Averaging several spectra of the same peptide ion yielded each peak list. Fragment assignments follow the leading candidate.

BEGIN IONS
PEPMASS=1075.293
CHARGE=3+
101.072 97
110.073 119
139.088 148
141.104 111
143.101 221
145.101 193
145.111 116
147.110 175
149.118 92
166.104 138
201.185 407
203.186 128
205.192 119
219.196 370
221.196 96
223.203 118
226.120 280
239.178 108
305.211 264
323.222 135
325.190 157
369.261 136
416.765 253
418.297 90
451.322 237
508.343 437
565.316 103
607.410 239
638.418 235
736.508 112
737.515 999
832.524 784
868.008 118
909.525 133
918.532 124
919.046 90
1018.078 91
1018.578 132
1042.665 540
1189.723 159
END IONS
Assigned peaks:
m/z 101.072: immonium Q
m/z 226.120: PQ internal
m/z 305.211: cleaved tag
m/z 325.190: PQV internal
m/z 369.261: b1++
m/z 416.765: y5++
m/z 451.322: y1
m/z 508.343: y2
m/z 607.410: y3
m/z 638.418: b7++
m/z 737.515: b1
m/z 832.524: y5
m/z 868.008: b11++
m/z 909.525: b12-H2O++
m/z 918.532: b12++
m/z 919.046: b12++ 13C
m/z 1018.078: b14++
m/z 1018.578: b14++ 13C
m/z 1042.665: y7
m/z 1189.723: y8
Peptide call: (+304.21)-K(+304.21)PGLTLGIGC(+57.02)ETAQFPLPQVGK(+304.21)
Probability correct: 0.90
Mods: an iTRAQ 8-plex tag on the N-terminus, an iTRAQ 8-plex tag on K1, carbamidomethylation on C10 and an iTRAQ 8-plex tag on K22; Matched intensity: 64%; Source protein: Glutamate--cysteine ligase (gshA, P0A6W9); Taxon: Escherichia coli; Order not shown by the fragments: P2-G7, I8-E11, A13-Q14, P16-L17, P18-Q19

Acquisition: The biological source of the sample is Escherichia coli. Precursor fragmentation: HCD.